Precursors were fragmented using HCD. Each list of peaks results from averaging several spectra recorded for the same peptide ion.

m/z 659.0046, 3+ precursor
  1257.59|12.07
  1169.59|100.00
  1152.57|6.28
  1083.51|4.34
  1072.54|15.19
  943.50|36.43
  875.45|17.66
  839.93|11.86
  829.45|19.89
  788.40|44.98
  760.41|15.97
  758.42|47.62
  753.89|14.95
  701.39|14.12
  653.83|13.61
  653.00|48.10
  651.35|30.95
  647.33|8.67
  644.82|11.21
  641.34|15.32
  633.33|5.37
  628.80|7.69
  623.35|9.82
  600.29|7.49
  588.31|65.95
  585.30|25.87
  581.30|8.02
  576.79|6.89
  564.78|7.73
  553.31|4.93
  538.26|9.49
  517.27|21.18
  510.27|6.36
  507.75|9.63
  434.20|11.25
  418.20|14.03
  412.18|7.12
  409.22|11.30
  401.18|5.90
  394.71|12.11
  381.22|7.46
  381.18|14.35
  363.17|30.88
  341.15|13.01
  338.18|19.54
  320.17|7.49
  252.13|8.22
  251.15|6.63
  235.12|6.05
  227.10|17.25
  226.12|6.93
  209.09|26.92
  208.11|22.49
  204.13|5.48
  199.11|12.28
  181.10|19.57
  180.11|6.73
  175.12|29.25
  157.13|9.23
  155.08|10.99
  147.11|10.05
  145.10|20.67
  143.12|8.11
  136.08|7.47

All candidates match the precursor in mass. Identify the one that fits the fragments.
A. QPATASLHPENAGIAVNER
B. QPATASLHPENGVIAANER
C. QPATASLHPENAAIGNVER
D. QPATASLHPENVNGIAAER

Option A.

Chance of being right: 0.99
Ions assigned: [(1169.59, "y11"), (588.31, "y5"), (653.00, "p-H2O+++"), (758.42, "y7"), (788.40, "b8-H2O"), (943.50, "y9"), (651.35, "b7-H2O"), (175.12, "y1"), (209.09, "b2-NH3"), (585.30, "y11++"), (208.11, "b2-H2O"), (517.27, "y4"), (829.45, "y8"), (338.18, "internal SLH"), (875.45, "y17++"), (227.10, "internal PE"), (1072.54, "y10"), (753.89, "y14++"), (381.18, "b4-NH3"), (701.39, "y6"), (418.20, "y3"), (653.83, "y12++"), (341.15, "internal PEN"), (199.11, "internal PE-CO"), (394.71, "b8-H2O++"), (1257.59, "b13-NH3"), (839.93, "y16++"), (409.22, "internal ASLH"), (644.82, "y12-H2O++"), (507.75, "b10-H2O++"), (538.26, "b6-H2O"), (564.78, "b11-H2O++"), (628.80, "b13-H2O++"), (320.17, "internal SLH-H2O"), (600.29, "b12-H2O++"), (412.18, "internal PENA"), (226.12, "b2"), (576.79, "y11-NH3++"), (251.15, "internal LH"), (1152.57, "y11-NH3"), (235.12, "internal HP"), (401.18, "y3-NH3")]